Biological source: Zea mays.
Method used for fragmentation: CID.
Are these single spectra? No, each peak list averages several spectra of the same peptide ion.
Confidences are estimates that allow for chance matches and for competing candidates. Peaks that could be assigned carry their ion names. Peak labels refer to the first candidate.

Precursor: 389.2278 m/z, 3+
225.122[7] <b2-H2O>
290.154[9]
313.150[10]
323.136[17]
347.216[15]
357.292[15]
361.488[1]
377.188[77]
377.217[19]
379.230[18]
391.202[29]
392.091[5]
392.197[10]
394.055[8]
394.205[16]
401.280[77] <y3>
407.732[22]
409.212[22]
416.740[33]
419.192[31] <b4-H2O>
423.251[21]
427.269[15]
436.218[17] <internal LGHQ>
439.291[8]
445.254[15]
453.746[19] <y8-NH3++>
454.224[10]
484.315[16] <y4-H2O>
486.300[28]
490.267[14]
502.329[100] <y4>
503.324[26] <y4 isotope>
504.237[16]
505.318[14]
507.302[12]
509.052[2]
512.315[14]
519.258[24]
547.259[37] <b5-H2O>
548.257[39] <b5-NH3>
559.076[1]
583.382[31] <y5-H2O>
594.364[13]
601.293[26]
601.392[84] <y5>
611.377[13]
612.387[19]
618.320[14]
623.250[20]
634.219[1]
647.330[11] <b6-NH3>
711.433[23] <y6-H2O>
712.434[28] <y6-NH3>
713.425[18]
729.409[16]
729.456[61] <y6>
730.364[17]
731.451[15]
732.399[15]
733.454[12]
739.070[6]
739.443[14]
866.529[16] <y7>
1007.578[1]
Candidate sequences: {"ELGHQVTLIR": "secure, 99%"}
Calculated monoisotopic mass: 1164.6615 Da | Share of listed intensity explained: 46% | Protein: Pyruvate, phosphate dikinase 1, chloroplastic (PPDK1, P11155)